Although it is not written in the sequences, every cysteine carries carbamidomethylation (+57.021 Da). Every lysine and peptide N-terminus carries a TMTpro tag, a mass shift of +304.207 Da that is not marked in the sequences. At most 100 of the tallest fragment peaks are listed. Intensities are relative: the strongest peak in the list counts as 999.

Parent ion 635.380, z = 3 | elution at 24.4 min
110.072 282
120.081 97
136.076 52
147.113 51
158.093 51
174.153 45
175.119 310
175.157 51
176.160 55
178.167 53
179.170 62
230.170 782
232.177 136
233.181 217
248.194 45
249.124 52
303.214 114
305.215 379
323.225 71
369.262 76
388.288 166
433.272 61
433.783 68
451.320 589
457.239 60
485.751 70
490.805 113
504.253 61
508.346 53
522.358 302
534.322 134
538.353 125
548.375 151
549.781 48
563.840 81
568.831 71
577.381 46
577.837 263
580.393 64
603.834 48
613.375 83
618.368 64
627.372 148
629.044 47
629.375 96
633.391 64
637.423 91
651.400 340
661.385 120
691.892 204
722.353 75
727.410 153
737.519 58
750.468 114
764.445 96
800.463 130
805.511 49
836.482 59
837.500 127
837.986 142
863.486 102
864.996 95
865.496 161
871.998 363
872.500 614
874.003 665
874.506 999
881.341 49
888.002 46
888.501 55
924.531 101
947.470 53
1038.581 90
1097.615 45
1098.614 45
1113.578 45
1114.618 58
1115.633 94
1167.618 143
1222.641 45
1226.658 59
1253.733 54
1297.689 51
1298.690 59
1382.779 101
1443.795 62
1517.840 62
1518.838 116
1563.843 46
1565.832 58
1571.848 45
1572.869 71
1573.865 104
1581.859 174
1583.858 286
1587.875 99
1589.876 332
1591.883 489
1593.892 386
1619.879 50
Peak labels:
305.215 → tag ion
369.262 → b1++
433.783 → b2++
451.320 → y1+
490.805 → b3++
522.358 → y2+
534.322 → b4++
568.831 → b5-H2O++
577.837 → b5++
618.368 → b6-H2O++
627.372 → b6++
629.375 → precursor-H2O+++
633.391 → y3-H2O+
651.400 → y3+
691.892 → b7++
727.410 → b8++
737.519 → b1+
750.468 → y4+
837.500 → y5+
924.531 → y6+
1038.581 → y7+
1167.618 → y8+
1253.733 → b6+
1382.779 → b7+
Proposed peptides:
* KENSSVEAK 0.99
PTMs: only the fixed ones
Elemental formula: C64[13C]21H145N15[15N]6O26
Theoretical neutral mass: 1903.1196 Da
Explained intensity: 27%
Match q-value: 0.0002
Protein: Cyclin-dependent kinase 12 (CDK12, Q9NYV4)
Protein positions: 430-438
Species: Homo sapiens
Measured neutral mass: 1903.118 Da

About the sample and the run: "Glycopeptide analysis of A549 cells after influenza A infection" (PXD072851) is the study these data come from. The sample: organism: Homo sapiens; influenza A virus; strain: A549; material: cells; fraction: F13. Proteins were digested with trypsin. Precursor fragmentation: HCD.